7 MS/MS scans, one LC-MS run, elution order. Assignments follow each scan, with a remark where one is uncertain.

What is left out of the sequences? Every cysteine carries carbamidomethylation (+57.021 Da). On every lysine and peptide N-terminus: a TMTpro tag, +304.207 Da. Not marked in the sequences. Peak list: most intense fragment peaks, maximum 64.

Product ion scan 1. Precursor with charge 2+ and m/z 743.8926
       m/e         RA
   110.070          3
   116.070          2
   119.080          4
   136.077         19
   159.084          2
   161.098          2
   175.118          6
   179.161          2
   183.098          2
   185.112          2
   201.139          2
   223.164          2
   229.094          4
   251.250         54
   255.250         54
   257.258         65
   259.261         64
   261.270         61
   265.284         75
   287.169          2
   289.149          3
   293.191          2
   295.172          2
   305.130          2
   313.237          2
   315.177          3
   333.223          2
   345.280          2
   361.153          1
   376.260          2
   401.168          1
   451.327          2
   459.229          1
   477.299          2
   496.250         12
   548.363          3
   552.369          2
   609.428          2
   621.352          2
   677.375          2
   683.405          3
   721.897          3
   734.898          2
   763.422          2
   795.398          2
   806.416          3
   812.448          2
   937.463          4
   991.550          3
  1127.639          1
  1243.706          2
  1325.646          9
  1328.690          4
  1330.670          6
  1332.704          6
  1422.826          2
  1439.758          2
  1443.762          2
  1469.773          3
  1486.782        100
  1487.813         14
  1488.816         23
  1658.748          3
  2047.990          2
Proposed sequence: STQAALDSAYR, good
Explained intensity: 21%; Bond coverage: 5 of 10; From protein: TATA element modulatory factor (Tmf1, G3GS63); Position in protein: 656-666; Protein's organism: Cricetulus griseus
Assignments: {"136.077": "imm. Y", "175.118": "y(1)", "496.250": "y(4)", "621.352": "b(3)", "734.898": "precursor-18^2+", "763.422": "b(5)", "795.398": "y(7)", "1486.782": "precursor"}

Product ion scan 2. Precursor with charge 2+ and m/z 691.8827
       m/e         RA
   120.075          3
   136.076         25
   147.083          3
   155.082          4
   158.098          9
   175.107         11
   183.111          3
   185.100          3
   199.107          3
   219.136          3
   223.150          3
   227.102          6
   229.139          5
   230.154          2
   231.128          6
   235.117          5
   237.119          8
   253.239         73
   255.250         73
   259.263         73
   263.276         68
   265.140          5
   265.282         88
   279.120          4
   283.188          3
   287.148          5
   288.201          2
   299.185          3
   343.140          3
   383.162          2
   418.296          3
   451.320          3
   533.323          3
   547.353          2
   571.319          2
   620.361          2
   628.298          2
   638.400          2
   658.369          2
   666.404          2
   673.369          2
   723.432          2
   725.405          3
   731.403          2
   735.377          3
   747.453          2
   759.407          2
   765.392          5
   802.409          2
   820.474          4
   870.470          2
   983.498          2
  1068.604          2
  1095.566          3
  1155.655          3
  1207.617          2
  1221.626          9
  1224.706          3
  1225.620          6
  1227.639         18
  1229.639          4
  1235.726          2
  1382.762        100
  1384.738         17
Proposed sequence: LYGSSGPELR, good
Explained intensity: 19%; Bond coverage: 5 of 9
Assignments: {"136.076": "imm. Y", "288.201": "y(2)", "418.296": "b(1)", "571.319": "y(5)", "620.361": "b(3)-18", "725.405": "b(4)", "802.409": "y(8)", "1095.566": "b(8)", "1382.762": "precursor"}

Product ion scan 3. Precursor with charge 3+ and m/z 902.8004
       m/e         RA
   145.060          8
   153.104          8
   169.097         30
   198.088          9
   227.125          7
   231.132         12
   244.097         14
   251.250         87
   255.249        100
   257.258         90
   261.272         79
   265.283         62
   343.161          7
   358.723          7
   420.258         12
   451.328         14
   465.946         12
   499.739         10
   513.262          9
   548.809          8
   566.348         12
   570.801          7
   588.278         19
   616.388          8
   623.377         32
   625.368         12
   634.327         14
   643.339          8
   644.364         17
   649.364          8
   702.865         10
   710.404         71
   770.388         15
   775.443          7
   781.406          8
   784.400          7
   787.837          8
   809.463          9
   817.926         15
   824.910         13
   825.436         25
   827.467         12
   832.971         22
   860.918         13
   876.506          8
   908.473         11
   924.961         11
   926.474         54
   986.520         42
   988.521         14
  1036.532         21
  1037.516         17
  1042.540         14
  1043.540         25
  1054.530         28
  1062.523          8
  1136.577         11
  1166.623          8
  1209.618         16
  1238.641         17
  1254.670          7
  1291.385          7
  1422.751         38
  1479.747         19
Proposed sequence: GGPQVDQGPSGPASLQTDSGDK, firm
Explained intensity: 36%; Bond coverage: 14 of 21; From protein: Chromosome transmission fidelity protein 18 homolog (Chtf18, G3HBV4); Position in protein: 857-878; Protein's organism: Cricetulus griseus
Assignments: {"343.161": "internal QVD", "451.328": "y(1)", "566.348": "y(2)", "623.377": "y(3)", "644.364": "b(4)", "702.865": "y(11)-18^2+", "710.404": "y(4)", "825.436": "y(5)", "908.473": "y(6)-18", "924.961": "y(16)^2+", "926.474": "y(6)", "986.520": "b(7)", "1036.532": "y(7)-18", "1037.516": "y(7)-17", "1043.540": "b(8)", "1054.530": "y(7)", "1209.618": "b(10)-18", "1254.670": "y(9)", "1422.751": "y(11)", "1479.747": "y(12)"}

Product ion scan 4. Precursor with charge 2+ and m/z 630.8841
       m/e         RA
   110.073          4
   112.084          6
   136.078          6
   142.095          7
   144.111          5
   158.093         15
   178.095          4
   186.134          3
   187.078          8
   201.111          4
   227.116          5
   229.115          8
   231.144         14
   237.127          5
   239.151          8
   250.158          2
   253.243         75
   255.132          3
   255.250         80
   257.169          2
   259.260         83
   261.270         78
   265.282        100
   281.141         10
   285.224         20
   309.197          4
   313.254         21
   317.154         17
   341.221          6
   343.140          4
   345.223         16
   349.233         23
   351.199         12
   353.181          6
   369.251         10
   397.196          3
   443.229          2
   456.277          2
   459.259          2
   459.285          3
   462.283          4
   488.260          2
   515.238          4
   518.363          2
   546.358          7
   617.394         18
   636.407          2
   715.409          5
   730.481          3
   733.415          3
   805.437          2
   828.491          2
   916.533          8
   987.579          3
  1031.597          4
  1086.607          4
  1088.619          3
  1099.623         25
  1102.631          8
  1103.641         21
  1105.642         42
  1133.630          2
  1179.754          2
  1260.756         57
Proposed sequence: GAIAIADAVR, good
Explained intensity: 15%; Bond coverage: 6 of 9
Assignments: {"158.093": "y(1)-17", "345.223": "y(3)", "443.229": "y(4)-17", "518.363": "a(3)", "546.358": "b(3)", "617.394": "b(4)", "715.409": "y(7)", "730.481": "b(5)", "828.491": "y(8)", "916.533": "b(7)", "987.579": "b(8)", "1260.756": "precursor"}

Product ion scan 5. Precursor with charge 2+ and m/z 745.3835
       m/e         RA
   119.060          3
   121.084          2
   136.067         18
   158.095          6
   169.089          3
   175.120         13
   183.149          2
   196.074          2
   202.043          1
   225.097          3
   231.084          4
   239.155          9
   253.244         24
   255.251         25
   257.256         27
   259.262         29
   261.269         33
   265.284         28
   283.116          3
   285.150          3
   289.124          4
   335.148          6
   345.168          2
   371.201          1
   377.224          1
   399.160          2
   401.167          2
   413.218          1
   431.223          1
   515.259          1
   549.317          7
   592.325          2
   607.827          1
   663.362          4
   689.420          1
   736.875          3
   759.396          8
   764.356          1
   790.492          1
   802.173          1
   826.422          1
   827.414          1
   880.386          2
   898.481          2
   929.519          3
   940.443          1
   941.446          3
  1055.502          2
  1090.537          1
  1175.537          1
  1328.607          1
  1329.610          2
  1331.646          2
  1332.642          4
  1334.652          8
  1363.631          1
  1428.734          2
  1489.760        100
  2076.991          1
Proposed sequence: SAEAYDNFLR, good
Explained intensity: 33%; Bond coverage: 6 of 9; From protein: Paired amphipathic helix protein Sin3a (Sin3a, G3H0F0); Position in protein: 477-486; Protein's organism: Cricetulus griseus
Assignments: {"158.095": "y(1)-17", "175.120": "y(1)", "549.317": "y(4)", "592.325": "b(3)", "663.362": "b(4)", "736.875": "precursor-17^2+", "826.422": "b(5)", "827.414": "y(6)", "941.446": "b(6)", "1055.502": "b(7)", "1489.760": "precursor"}

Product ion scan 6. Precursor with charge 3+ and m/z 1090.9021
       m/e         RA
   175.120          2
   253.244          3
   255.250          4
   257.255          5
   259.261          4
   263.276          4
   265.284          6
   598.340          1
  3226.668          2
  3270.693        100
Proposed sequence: DTVDSAGTSPTALLAAGEDAGAARPGAGTPLR, tentative
Assignments: {"175.120": "y(1)", "3270.693": "precursor"}

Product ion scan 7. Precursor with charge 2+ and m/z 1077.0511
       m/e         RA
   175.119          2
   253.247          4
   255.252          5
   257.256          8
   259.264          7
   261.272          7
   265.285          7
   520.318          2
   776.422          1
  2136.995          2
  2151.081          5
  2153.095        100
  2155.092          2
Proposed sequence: SQPSAPGFVQQGFDDLR, tentative
Assignments: {"175.119": "y(1)", "2153.095": "precursor"}

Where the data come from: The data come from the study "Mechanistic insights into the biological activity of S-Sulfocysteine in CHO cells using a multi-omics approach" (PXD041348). organism=Cricetulus griseus. Recorded for this sample: run type: fraction series; strain: CHO-K1 GS; material: cells; extract: tryptic peptides, high pH reversed-phase fraction; fraction: fraction 2. Digestion enzyme: trypsin. Instrument | timsTOF Pro.